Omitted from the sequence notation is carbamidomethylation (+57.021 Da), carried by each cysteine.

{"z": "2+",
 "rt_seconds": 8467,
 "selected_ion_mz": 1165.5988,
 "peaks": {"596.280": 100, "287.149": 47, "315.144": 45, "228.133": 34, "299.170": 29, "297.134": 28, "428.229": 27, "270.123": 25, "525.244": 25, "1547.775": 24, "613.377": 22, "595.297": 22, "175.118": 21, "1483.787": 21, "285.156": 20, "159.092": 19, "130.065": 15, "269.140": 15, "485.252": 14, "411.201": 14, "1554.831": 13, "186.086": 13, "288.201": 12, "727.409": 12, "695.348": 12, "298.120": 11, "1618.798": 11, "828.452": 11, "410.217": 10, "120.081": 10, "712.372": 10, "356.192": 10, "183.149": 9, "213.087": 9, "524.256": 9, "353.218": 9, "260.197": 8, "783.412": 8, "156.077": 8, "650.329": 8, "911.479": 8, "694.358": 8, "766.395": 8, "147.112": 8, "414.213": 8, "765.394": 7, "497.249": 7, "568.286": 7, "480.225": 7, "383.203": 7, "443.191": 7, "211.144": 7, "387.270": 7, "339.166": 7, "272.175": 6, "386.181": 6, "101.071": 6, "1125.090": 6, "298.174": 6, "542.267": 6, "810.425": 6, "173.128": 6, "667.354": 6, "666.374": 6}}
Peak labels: y_1 175.118; y_2 288.201; y_3 387.270; y_6 727.409; y_7 828.452; y_13 1547.775; y_14 1618.798; b_2 315.144; b_3 428.229; b_4 542.267; b_6 712.372; b_7 783.412; y_13-CH4SO 1483.787; y_14-CH4SO 1554.831; b_2-H2O 297.134; b_2-NH3 298.120; b_3-H2O 410.217; b_3-NH3 411.201; b_4-H2O 524.256; b_4-NH3 525.244; b_5-H2O 595.297; b_5-NH3 596.280; b_6-H2O 694.358; b_6-NH3 695.348; b_7-H2O 765.394; b_7-NH3 766.395; a_1 101.071; a_2 287.149; internal NA 186.086; internal IN 228.133; internal NAV 285.156; internal INA 299.170; internal NAVA 356.192; internal WIN 414.213; internal WINA 485.252; immonium F 120.081; immonium W 159.092
Possible peptides:
1. QWINAVAPTNFLM[+15.9949]TNPEVLR (confidence 0.99)
Monoisotopic mass: 2329.1889 Da
Share of listed intensity explained: 74%
Stretches of unproven order: Q1-W2, A5-V6, P8-M13, N15-E17

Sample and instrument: Protein cleavage by trypsin. Instrument: Q Exactive (fragmentation by HCD).